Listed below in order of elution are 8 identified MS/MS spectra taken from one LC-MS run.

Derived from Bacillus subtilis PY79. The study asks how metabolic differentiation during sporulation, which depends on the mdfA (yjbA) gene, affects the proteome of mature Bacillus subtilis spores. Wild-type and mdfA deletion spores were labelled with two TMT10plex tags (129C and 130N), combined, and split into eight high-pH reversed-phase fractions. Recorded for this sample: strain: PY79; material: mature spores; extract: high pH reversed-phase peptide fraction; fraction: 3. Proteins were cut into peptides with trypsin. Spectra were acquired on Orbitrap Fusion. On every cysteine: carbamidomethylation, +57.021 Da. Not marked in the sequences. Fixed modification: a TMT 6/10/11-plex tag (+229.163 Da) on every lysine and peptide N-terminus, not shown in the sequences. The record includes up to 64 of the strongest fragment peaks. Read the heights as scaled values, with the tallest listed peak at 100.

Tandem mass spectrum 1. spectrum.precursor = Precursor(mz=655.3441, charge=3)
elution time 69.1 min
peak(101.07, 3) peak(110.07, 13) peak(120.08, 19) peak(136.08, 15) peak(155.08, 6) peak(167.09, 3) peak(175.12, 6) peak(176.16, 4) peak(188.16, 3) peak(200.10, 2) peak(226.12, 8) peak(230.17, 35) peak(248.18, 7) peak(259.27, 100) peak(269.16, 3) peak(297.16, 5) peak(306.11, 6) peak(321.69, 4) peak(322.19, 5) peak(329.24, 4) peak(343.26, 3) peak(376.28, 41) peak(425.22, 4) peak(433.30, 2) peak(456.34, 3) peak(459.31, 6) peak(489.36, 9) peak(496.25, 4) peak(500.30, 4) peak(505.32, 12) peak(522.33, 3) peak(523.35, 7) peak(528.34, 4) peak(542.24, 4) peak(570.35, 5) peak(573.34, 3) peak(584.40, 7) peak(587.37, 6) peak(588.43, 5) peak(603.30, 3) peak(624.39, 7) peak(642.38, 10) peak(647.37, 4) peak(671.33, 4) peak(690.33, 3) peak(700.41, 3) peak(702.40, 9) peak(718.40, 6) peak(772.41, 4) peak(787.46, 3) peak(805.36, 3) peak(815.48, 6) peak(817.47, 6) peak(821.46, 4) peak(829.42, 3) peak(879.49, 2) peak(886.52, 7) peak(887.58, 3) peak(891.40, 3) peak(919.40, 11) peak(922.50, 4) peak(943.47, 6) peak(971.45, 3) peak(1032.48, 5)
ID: AINEDGNVTTFEAVVR (0.90)
Fragment annotation:
peak(101.07, 3)[?] peak(110.07, 13)[?] peak(120.08, 19)[immonium F] peak(136.08, 15)[?] peak(155.08, 6)[?] peak(167.09, 3)[?] peak(175.12, 6)[y1] peak(176.16, 4)[?] peak(188.16, 3)[?] peak(200.10, 2)[?] peak(226.12, 8)[?] peak(230.17, 35)[tag ion] peak(248.18, 7)[?] peak(259.27, 100)[?] peak(269.16, 3)[?] peak(297.16, 5)[?] peak(306.11, 6)[?] peak(321.69, 4)[?] peak(322.19, 5)[?] peak(329.24, 4)[?] peak(343.26, 3)[?] peak(376.28, 41)[?] peak(425.22, 4)[?] peak(433.30, 2)[?] peak(456.34, 3)[?] peak(459.31, 6)[?] peak(489.36, 9)[?] peak(496.25, 4)[?] peak(500.30, 4)[?] peak(505.32, 12)[?] peak(522.33, 3)[?] peak(523.35, 7)[?] peak(528.34, 4)[b3] peak(542.24, 4)[?] peak(570.35, 5)[?] peak(573.34, 3)[y5] peak(584.40, 7)[?] peak(587.37, 6)[?] peak(588.43, 5)[?] peak(603.30, 3)[?] peak(624.39, 7)[?] peak(642.38, 10)[?] peak(647.37, 4)[?] peak(671.33, 4)[?] peak(690.33, 3)[?] peak(700.41, 3)[?] peak(702.40, 9)[y6-18] peak(718.40, 6)[?] peak(772.41, 4)[b5] peak(787.46, 3)[?] peak(805.36, 3)[?] peak(815.48, 6)[?] peak(817.47, 6)[?] peak(821.46, 4)[y7] peak(829.42, 3)[b6] peak(879.49, 2)[?] peak(886.52, 7)[?] peak(887.58, 3)[?] peak(891.40, 3)[?] peak(919.40, 11)[?] peak(922.50, 4)[y8] peak(943.47, 6)[b7] peak(971.45, 3)[?] peak(1032.48, 5)[?]

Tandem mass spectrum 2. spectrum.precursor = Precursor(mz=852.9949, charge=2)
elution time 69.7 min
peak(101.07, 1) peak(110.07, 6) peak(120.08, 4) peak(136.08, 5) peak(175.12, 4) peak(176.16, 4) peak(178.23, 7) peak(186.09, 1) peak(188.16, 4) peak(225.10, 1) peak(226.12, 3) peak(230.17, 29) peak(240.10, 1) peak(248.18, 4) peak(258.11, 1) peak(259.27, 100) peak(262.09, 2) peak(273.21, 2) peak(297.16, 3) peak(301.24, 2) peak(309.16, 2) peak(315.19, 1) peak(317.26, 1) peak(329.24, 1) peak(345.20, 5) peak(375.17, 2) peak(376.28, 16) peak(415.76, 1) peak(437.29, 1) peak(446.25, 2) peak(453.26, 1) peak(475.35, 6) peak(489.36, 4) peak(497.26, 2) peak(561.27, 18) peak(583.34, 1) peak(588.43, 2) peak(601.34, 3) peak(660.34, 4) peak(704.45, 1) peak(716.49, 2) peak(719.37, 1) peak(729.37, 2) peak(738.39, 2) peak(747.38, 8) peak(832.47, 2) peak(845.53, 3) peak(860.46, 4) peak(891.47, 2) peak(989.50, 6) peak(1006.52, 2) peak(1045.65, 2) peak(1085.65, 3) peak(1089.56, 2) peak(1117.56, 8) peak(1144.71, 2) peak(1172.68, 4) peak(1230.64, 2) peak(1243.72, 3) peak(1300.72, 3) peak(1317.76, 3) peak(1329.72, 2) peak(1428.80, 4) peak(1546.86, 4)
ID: DTDVSIEQIVK (0.99)
Fragment annotation:
peak(101.07, 1)[immonium Q] peak(110.07, 6)[?] peak(120.08, 4)[?] peak(136.08, 5)[?] peak(175.12, 4)[?] peak(176.16, 4)[?] peak(178.23, 7)[?] peak(186.09, 1)[?] peak(188.16, 4)[?] peak(225.10, 1)[?] peak(226.12, 3)[?] peak(230.17, 29)[tag ion] peak(240.10, 1)[?] peak(248.18, 4)[?] peak(258.11, 1)[?] peak(259.27, 100)[?] peak(262.09, 2)[?] peak(273.21, 2)[?] peak(297.16, 3)[?] peak(301.24, 2)[?] peak(309.16, 2)[?] peak(315.19, 1)[?] peak(317.26, 1)[?] peak(329.24, 1)[?] peak(345.20, 5)[b1] peak(375.17, 2)[?] peak(376.28, 16)[y1] peak(415.76, 1)[?] peak(437.29, 1)[?] peak(446.25, 2)[b2] peak(453.26, 1)[?] peak(475.35, 6)[y2] peak(489.36, 4)[?] peak(497.26, 2)[?] peak(561.27, 18)[b3] peak(583.34, 1)[?] peak(588.43, 2)[y3] peak(601.34, 3)[?] peak(660.34, 4)[b4] peak(704.45, 1)[?] peak(716.49, 2)[y4] peak(719.37, 1)[a5] peak(729.37, 2)[b5-18] peak(738.39, 2)[?] peak(747.38, 8)[b5] peak(832.47, 2)[a6] peak(845.53, 3)[y5] peak(860.46, 4)[b6] peak(891.47, 2)[?] peak(989.50, 6)[b7] peak(1006.52, 2)[?] peak(1045.65, 2)[y7] peak(1085.65, 3)[?] peak(1089.56, 2)[a8] peak(1117.56, 8)[b8] peak(1144.71, 2)[y8] peak(1172.68, 4)[?] peak(1230.64, 2)[b9] peak(1243.72, 3)[?] peak(1300.72, 3)[?] peak(1317.76, 3)[?] peak(1329.72, 2)[b10] peak(1428.80, 4)[?] peak(1546.86, 4)[?]

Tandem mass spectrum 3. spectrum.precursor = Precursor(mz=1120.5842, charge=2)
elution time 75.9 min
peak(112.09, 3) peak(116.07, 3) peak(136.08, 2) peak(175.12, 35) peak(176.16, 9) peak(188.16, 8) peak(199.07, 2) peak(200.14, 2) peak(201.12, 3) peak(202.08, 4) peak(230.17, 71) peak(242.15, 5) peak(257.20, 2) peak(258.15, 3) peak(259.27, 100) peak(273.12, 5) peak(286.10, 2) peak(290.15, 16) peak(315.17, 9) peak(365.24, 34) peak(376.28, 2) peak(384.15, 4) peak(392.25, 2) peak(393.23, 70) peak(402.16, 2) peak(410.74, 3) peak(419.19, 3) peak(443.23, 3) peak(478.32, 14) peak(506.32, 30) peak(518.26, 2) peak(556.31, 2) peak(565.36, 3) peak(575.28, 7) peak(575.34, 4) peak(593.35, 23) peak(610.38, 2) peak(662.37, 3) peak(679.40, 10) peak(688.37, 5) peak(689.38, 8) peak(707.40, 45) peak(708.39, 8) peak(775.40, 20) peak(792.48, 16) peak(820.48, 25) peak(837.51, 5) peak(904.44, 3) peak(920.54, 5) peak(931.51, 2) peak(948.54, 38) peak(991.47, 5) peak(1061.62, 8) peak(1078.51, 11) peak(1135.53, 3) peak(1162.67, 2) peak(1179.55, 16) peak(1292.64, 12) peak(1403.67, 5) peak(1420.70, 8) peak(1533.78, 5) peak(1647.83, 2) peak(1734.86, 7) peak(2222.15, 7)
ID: YISNIQITSSESLGVEDR (0.99)
Fragment annotation:
peak(112.09, 3)[immonium R-17] peak(116.07, 3)[?] peak(136.08, 2)[immonium Y] peak(175.12, 35)[y1] peak(176.16, 9)[?] peak(188.16, 8)[?] peak(199.07, 2)[?] peak(200.14, 2)[?] peak(201.12, 3)[int. IS] peak(202.08, 4)[int. SN] peak(230.17, 71)[tag ion] peak(242.15, 5)[int. IQ] peak(257.20, 2)[?] peak(258.15, 3)[int. SLG] peak(259.27, 100)[?] peak(273.12, 5)[y2-17] peak(286.10, 2)[?] peak(290.15, 16)[y2] peak(315.17, 9)[int. ISN] peak(365.24, 34)[a1] peak(376.28, 2)[?] peak(384.15, 4)[?] peak(392.25, 2)[?] peak(393.23, 70)[b1] peak(402.16, 2)[y3-17] peak(410.74, 3)[?] peak(419.19, 3)[y3] peak(443.23, 3)[int. SNIQ] peak(478.32, 14)[a2] peak(506.32, 30)[b2] peak(518.26, 2)[y4] peak(556.31, 2)[?] peak(565.36, 3)[a3] peak(575.28, 7)[y5] peak(575.34, 4)[b3-18] peak(593.35, 23)[b3] peak(610.38, 2)[?] peak(662.37, 3)[?] peak(679.40, 10)[a4] peak(688.37, 5)[y6] peak(689.38, 8)[b4-18] peak(707.40, 45)[b4] peak(708.39, 8)[?] peak(775.40, 20)[y7] peak(792.48, 16)[a5] peak(820.48, 25)[b5] peak(837.51, 5)[?] peak(904.44, 3)[y8] peak(920.54, 5)[a6] peak(931.51, 2)[b6-17] peak(948.54, 38)[b6] peak(991.47, 5)[y9] peak(1061.62, 8)[b7] peak(1078.51, 11)[y10] peak(1135.53, 3)[?] peak(1162.67, 2)[b8] peak(1179.55, 16)[y11] peak(1292.64, 12)[y12] peak(1403.67, 5)[y13-17] peak(1420.70, 8)[y13] peak(1533.78, 5)[y14] peak(1647.83, 2)[y15] peak(1734.86, 7)[y16] peak(2222.15, 7)[?]

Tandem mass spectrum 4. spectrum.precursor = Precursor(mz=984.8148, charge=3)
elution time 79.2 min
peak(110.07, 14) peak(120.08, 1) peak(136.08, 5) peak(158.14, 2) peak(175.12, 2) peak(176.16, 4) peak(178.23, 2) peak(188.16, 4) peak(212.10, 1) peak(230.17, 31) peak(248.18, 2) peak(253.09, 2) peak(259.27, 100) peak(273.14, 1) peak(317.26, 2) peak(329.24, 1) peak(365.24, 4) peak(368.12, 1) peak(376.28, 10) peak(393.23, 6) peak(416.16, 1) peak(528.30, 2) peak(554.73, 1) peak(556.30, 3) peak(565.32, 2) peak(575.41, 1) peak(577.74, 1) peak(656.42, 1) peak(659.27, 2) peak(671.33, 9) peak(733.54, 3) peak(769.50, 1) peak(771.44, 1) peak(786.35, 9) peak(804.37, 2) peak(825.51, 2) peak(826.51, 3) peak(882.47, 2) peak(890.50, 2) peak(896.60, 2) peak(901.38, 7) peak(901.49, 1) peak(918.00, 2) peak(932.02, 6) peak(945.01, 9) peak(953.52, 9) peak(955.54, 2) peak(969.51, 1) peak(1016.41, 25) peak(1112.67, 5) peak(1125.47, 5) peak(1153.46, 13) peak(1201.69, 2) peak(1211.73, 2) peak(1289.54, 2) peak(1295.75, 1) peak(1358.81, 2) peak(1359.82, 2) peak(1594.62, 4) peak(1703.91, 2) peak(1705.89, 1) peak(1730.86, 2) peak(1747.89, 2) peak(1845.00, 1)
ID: YYDDDDHYYDFVESYKK (0.99)
Fragment annotation:
peak(110.07, 14)[immonium H] peak(120.08, 1)[immonium F] peak(136.08, 5)[immonium Y] peak(158.14, 2)[?] peak(175.12, 2)[?] peak(176.16, 4)[?] peak(178.23, 2)[?] peak(188.16, 4)[?] peak(212.10, 1)[?] peak(230.17, 31)[tag ion] peak(248.18, 2)[?] peak(253.09, 2)[?] peak(259.27, 100)[?] peak(273.14, 1)[?] peak(317.26, 2)[?] peak(329.24, 1)[?] peak(365.24, 4)[a1] peak(368.12, 1)[int. DDH] peak(376.28, 10)[y1] peak(393.23, 6)[b1] peak(416.16, 1)[int. DHY] peak(528.30, 2)[a2] peak(554.73, 1)[?] peak(556.30, 3)[b2] peak(565.32, 2)[?] peak(575.41, 1)[?] peak(577.74, 1)[?] peak(656.42, 1)[?] peak(659.27, 2)[?] peak(671.33, 9)[b3] peak(733.54, 3)[y2] peak(769.50, 1)[?] peak(771.44, 1)[?] peak(786.35, 9)[b4] peak(804.37, 2)[?] peak(825.51, 2)[?] peak(826.51, 3)[?] peak(882.47, 2)[?] peak(890.50, 2)[?] peak(896.60, 2)[y3] peak(901.38, 7)[b5] peak(901.49, 1)[?] peak(918.00, 2)[?] peak(932.02, 6)[?] peak(945.01, 9)[?] peak(953.52, 9)[?] peak(955.54, 2)[?] peak(969.51, 1)[?] peak(1016.41, 25)[b6] peak(1112.67, 5)[y5] peak(1125.47, 5)[a7] peak(1153.46, 13)[b7] peak(1201.69, 2)[?] peak(1211.73, 2)[y6] peak(1289.54, 2)[?] peak(1295.75, 1)[?] peak(1358.81, 2)[y7] peak(1359.82, 2)[y7 isotope] peak(1594.62, 4)[b10] peak(1703.91, 2)[?] peak(1705.89, 1)[?] peak(1730.86, 2)[?] peak(1747.89, 2)[?] peak(1845.00, 1)[?]

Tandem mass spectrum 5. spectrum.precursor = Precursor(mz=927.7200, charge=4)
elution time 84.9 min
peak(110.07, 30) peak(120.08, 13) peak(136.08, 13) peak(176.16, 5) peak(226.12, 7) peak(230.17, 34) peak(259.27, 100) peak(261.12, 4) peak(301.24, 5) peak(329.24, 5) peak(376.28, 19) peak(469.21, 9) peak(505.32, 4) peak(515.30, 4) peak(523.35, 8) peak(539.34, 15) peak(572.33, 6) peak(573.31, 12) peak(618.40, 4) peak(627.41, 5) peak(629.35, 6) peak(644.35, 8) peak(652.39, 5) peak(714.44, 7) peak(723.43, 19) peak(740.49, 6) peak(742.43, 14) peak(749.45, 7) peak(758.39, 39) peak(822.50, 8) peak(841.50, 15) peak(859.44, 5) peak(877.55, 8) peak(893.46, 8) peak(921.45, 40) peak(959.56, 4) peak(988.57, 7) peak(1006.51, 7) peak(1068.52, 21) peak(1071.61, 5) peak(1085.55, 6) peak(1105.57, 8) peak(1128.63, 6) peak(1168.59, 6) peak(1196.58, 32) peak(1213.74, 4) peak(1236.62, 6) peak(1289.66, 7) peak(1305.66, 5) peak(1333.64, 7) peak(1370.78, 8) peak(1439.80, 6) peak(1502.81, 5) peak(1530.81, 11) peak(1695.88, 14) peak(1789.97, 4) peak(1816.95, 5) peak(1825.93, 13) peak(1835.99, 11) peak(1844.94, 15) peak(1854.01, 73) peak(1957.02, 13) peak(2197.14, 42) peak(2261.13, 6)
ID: EVDANYFQHIPYLEQEM(+15.99)KENTDYK (0.90)
Fragment annotation:
peak(110.07, 30)[immonium H] peak(120.08, 13)[immonium F] peak(136.08, 13)[immonium Y] peak(176.16, 5)[?] peak(226.12, 7)[?] peak(230.17, 34)[tag ion] peak(259.27, 100)[?] peak(261.12, 4)[?] peak(301.24, 5)[?] peak(329.24, 5)[?] peak(376.28, 19)[y1] peak(469.21, 9)[?] peak(505.32, 4)[?] peak(515.30, 4)[?] peak(523.35, 8)[?] peak(539.34, 15)[y2] peak(572.33, 6)[?] peak(573.31, 12)[b3] peak(618.40, 4)[?] peak(627.41, 5)[?] peak(629.35, 6)[?] peak(644.35, 8)[b4] peak(652.39, 5)[?] peak(714.44, 7)[?] peak(723.43, 19)[?] peak(740.49, 6)[?] peak(742.43, 14)[?] peak(749.45, 7)[?] peak(758.39, 39)[b5] peak(822.50, 8)[?] peak(841.50, 15)[?] peak(859.44, 5)[?] peak(877.55, 8)[?] peak(893.46, 8)[a6] peak(921.45, 40)[b6] peak(959.56, 4)[?] peak(988.57, 7)[?] peak(1006.51, 7)[?] peak(1068.52, 21)[b7] peak(1071.61, 5)[?] peak(1085.55, 6)[?] peak(1105.57, 8)[?] peak(1128.63, 6)[?] peak(1168.59, 6)[a8] peak(1196.58, 32)[b8] peak(1213.74, 4)[?] peak(1236.62, 6)[precursor^3+] peak(1289.66, 7)[?] peak(1305.66, 5)[?] peak(1333.64, 7)[b9] peak(1370.78, 8)[?] peak(1439.80, 6)[?] peak(1502.81, 5)[?] peak(1530.81, 11)[?] peak(1695.88, 14)[?] peak(1789.97, 4)[?] peak(1816.95, 5)[?] peak(1825.93, 13)[?] peak(1835.99, 11)[?] peak(1844.94, 15)[?] peak(1854.01, 73)[?] peak(1957.02, 13)[?] peak(2197.14, 42)[?] peak(2261.13, 6)[?]
Looks chimeric with: QVDGIVFM(+15.99)GGNITDEHVAEFK [z=3] - y2 at 523.35, b3 at 572.33, b4 at 629.35, y3 at 652.39, y4 at 723.43, b5 at 742.43, y5 at 822.50, b6 at 841.50, b7 at 988.57

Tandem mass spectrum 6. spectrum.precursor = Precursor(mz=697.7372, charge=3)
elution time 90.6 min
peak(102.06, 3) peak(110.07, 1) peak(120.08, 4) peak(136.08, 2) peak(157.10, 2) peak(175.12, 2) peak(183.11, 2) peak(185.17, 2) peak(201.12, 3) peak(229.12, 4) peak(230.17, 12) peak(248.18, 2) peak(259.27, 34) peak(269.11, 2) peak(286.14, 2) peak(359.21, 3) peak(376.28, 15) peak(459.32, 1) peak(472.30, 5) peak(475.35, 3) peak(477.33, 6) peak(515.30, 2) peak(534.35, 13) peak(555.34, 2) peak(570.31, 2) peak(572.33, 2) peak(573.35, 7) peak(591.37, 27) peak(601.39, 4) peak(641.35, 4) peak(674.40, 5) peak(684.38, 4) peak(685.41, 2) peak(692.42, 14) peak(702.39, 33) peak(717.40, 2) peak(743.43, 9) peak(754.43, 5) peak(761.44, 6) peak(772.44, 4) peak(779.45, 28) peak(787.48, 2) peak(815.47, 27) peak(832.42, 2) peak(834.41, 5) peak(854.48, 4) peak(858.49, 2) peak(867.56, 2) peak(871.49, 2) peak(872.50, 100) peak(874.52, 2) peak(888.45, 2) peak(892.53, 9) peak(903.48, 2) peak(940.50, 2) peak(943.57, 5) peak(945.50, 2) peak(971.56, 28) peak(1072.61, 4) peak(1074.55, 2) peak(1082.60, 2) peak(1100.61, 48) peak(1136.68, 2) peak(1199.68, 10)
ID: ELTELGVEVISTGGTK (0.99)
Fragment annotation:
peak(102.06, 3)[immonium E] peak(110.07, 1)[?] peak(120.08, 4)[?] peak(136.08, 2)[?] peak(157.10, 2)[int. GV] peak(175.12, 2)[?] peak(183.11, 2)[int. IS-18] peak(185.17, 2)[?] peak(201.12, 3)[int. IS] peak(229.12, 4)[int. VE] peak(230.17, 12)[tag ion] peak(248.18, 2)[?] peak(259.27, 34)[?] peak(269.11, 2)[?] peak(286.14, 2)[int. GVE] peak(359.21, 3)[b1] peak(376.28, 15)[y1] peak(459.32, 1)[y2-18] peak(472.30, 5)[b2] peak(475.35, 3)[?] peak(477.33, 6)[y2] peak(515.30, 2)[?] peak(534.35, 13)[y3] peak(555.34, 2)[b3-18] peak(570.31, 2)[?] peak(572.33, 2)[?] peak(573.35, 7)[b3] peak(591.37, 27)[y4] peak(601.39, 4)[?] peak(641.35, 4)[?] peak(674.40, 5)[y5-18] peak(684.38, 4)[b4-18] peak(685.41, 2)[?] peak(692.42, 14)[y5] peak(702.39, 33)[b4] peak(717.40, 2)[?] peak(743.43, 9)[?] peak(754.43, 5)[?] peak(761.44, 6)[y6-18] peak(772.44, 4)[?] peak(779.45, 28)[y6] peak(787.48, 2)[a5] peak(815.47, 27)[b5] peak(832.42, 2)[?] peak(834.41, 5)[?] peak(854.48, 4)[b6-18] peak(858.49, 2)[y15-17^2+] peak(867.56, 2)[?] peak(871.49, 2)[?] peak(872.50, 100)[b6] peak(874.52, 2)[y7-18] peak(888.45, 2)[?] peak(892.53, 9)[y7] peak(903.48, 2)[?] peak(940.50, 2)[?] peak(943.57, 5)[a7] peak(945.50, 2)[?] peak(971.56, 28)[b7] peak(1072.61, 4)[a8] peak(1074.55, 2)[?] peak(1082.60, 2)[b8-18] peak(1100.61, 48)[b8] peak(1136.68, 2)[?] peak(1199.68, 10)[b9]
Looks chimeric with: GIDGISMIELDQTDVVR [z=3] - y1 at 175.12, b3 at 515.30, b4 at 572.33, b5 at 685.41, y6 at 717.40, b6 at 772.44, y7 at 832.42, b7 at 903.48, y8 at 945.50, y9 at 1074.55

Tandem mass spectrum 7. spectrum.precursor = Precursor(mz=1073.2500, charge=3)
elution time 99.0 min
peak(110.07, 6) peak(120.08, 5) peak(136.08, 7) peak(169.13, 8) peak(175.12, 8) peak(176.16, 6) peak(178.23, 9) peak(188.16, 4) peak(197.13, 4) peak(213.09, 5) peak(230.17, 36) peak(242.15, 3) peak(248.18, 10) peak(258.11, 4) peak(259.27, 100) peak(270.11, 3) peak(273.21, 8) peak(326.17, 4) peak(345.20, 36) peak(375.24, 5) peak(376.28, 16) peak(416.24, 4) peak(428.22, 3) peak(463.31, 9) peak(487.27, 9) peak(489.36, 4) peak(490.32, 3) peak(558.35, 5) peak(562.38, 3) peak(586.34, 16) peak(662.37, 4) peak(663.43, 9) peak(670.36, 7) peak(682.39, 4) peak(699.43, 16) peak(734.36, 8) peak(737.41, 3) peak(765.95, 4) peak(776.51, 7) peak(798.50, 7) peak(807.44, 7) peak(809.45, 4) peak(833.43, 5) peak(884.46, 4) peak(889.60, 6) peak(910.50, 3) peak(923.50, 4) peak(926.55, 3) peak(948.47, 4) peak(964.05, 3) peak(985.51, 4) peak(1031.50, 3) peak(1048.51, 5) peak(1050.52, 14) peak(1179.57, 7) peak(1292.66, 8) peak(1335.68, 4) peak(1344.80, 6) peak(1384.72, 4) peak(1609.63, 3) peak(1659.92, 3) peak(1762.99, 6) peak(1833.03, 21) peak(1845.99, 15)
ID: NAAVIVQESGADALKLEGGEGVFESIR (0.90)
Fragment annotation:
peak(110.07, 6)[?] peak(120.08, 5)[immonium F] peak(136.08, 7)[?] peak(169.13, 8)[?] peak(175.12, 8)[y1] peak(176.16, 6)[?] peak(178.23, 9)[?] peak(188.16, 4)[?] peak(197.13, 4)[?] peak(213.09, 5)[?] peak(230.17, 36)[tag ion] peak(242.15, 3)[?] peak(248.18, 10)[?] peak(258.11, 4)[?] peak(259.27, 100)[?] peak(270.11, 3)[?] peak(273.21, 8)[?] peak(326.17, 4)[y5^2+] peak(345.20, 36)[?] peak(375.24, 5)[y3] peak(376.28, 16)[?] peak(416.24, 4)[?] peak(428.22, 3)[?] peak(463.31, 9)[?] peak(487.27, 9)[?] peak(489.36, 4)[?] peak(490.32, 3)[?] peak(558.35, 5)[?] peak(562.38, 3)[?] peak(586.34, 16)[?] peak(662.37, 4)[?] peak(663.43, 9)[?] peak(670.36, 7)[?] peak(682.39, 4)[?] peak(699.43, 16)[?] peak(734.36, 8)[?] peak(737.41, 3)[?] peak(765.95, 4)[?] peak(776.51, 7)[?] peak(798.50, 7)[?] peak(807.44, 7)[y7] peak(809.45, 4)[?] peak(833.43, 5)[?] peak(884.46, 4)[?] peak(889.60, 6)[?] peak(910.50, 3)[?] peak(923.50, 4)[?] peak(926.55, 3)[?] peak(948.47, 4)[?] peak(964.05, 3)[?] peak(985.51, 4)[?] peak(1031.50, 3)[?] peak(1048.51, 5)[?] peak(1050.52, 14)[y10] peak(1179.57, 7)[y11] peak(1292.66, 8)[y12] peak(1335.68, 4)[?] peak(1344.80, 6)[?] peak(1384.72, 4)[b12] peak(1609.63, 3)[?] peak(1659.92, 3)[?] peak(1762.99, 6)[y14] peak(1833.03, 21)[?] peak(1845.99, 15)[?]
Looks chimeric with: EM(+15.99)IDVNTIIGDPVETPDGSVILTVSK [z=3] - y1 at 376.28, y2 at 463.31, y3 at 562.38, y4 at 663.43, b4 at 734.36, y5 at 776.51, b5 at 833.43, y6 at 889.60, y11 at 1344.80

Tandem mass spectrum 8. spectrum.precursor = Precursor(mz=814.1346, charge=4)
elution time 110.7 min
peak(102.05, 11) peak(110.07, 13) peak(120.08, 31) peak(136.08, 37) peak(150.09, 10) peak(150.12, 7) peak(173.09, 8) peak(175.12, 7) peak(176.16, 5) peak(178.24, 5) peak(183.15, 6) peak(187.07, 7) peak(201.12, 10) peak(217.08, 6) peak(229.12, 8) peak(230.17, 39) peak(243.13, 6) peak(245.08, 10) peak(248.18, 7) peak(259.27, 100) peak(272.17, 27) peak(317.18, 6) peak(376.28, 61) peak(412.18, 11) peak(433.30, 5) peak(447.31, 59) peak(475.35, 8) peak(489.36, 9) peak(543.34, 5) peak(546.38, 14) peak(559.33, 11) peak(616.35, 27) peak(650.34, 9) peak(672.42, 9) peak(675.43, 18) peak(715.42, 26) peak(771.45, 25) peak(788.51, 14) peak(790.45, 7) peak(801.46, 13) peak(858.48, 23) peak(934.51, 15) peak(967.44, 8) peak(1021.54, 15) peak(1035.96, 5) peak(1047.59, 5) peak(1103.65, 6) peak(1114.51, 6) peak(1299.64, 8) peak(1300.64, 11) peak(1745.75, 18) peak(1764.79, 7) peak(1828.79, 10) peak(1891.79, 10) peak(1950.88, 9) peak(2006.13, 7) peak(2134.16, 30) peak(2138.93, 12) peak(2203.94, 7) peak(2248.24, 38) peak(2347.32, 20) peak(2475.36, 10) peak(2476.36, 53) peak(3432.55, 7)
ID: EYQMEGFAM(+15.99)FEHM(+15.99)IESIEDEVAK (0.90)
Fragment annotation:
peak(102.05, 11)[immonium E] peak(110.07, 13)[immonium H] peak(120.08, 31)[immonium F] peak(136.08, 37)[immonium Y] peak(150.09, 10)[?] peak(150.12, 7)[?] peak(173.09, 8)[?] peak(175.12, 7)[?] peak(176.16, 5)[?] peak(178.24, 5)[?] peak(183.15, 6)[?] peak(187.07, 7)[?] peak(201.12, 10)[?] peak(217.08, 6)[?] peak(229.12, 8)[?] peak(230.17, 39)[tag ion] peak(243.13, 6)[?] peak(245.08, 10)[?] peak(248.18, 7)[?] peak(259.27, 100)[?] peak(272.17, 27)[?] peak(317.18, 6)[?] peak(376.28, 61)[y1] peak(412.18, 11)[?] peak(433.30, 5)[?] peak(447.31, 59)[y2] peak(475.35, 8)[?] peak(489.36, 9)[?] peak(543.34, 5)[?] peak(546.38, 14)[y3] peak(559.33, 11)[?] peak(616.35, 27)[?] peak(650.34, 9)[b3] peak(672.42, 9)[?] peak(675.43, 18)[y4] peak(715.42, 26)[?] peak(771.45, 25)[?] peak(788.51, 14)[?] peak(790.45, 7)[y5] peak(801.46, 13)[?] peak(858.48, 23)[?] peak(934.51, 15)[?] peak(967.44, 8)[b6] peak(1021.54, 15)[?] peak(1035.96, 5)[?] peak(1047.59, 5)[?] peak(1103.65, 6)[?] peak(1114.51, 6)[b7] peak(1299.64, 8)[?] peak(1300.64, 11)[?] peak(1745.75, 18)[b12] peak(1764.79, 7)[?] peak(1828.79, 10)[b13-64] peak(1891.79, 10)[?] peak(1950.88, 9)[?] peak(2006.13, 7)[?] peak(2134.16, 30)[?] peak(2138.93, 12)[?] peak(2203.94, 7)[b16-18] peak(2248.24, 38)[?] peak(2347.32, 20)[?] peak(2475.36, 10)[?] peak(2476.36, 53)[?] peak(3432.55, 7)[?]